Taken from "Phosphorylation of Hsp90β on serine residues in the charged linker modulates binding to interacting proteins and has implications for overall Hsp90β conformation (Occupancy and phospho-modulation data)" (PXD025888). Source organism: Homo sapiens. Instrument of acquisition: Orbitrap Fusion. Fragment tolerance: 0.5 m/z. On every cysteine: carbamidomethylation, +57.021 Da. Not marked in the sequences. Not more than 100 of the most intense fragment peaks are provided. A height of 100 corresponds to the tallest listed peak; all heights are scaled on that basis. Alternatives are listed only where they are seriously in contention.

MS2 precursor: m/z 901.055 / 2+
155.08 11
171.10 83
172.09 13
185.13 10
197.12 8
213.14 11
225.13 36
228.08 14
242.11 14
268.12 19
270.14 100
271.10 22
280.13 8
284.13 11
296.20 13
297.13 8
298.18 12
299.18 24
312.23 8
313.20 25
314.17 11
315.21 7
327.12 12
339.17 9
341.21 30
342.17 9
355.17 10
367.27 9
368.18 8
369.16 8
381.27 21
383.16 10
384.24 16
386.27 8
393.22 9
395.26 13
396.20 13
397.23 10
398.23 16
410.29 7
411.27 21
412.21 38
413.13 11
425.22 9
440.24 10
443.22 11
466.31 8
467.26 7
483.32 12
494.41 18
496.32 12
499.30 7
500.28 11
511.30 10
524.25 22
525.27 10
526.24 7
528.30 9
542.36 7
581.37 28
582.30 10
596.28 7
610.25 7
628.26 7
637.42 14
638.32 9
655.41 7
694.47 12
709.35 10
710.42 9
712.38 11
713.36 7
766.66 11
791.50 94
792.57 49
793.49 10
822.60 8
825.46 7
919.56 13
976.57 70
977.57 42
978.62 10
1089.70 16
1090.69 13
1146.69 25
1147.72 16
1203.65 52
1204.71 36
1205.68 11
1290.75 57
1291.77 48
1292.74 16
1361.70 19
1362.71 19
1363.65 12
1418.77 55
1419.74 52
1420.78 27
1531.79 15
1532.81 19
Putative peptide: VAVLGASGGIGQPLSLLLK[+8.0142] (very strong, 99%)
Modifications: a heavy SILAC label on K19
Matched intensity: 61%
Cleavages seen: 17 of 18
From protein: Malate dehydrogenase, mitochondrial (MDH2, P40926)
Position in protein: 27-45
Neutral mass: 1800.095 Da
Interpreted peaks: 155.08: y1, 171.10: b2, 242.11: a3, 268.12: y2, 270.14: b3, 355.17: a4, 381.27: y3, 383.16: b4, 412.21: a5, 440.24: b5, 483.32: a6, 494.41: y4, 511.30: b6, 581.37: y5, 582.30: y5 13C, 637.42: b8-H2O, 655.41: b8, 694.47: y6, 712.38: b9, 766.66: y16++, 791.50: y7, 792.57: y7 13C, 825.46: b10, 919.56: y8, 976.57: y9, 977.57: y9 13C, 1089.70: y10, 1090.69: y10 13C, 1146.69: y11, 1147.72: y11 13C, 1203.65: y12, 1204.71: y12 13C, 1290.75: y13, 1291.77: y13 13C, 1361.70: y14, 1362.71: y14 13C, 1418.77: y15, 1419.74: y15 13C, 1531.79: y16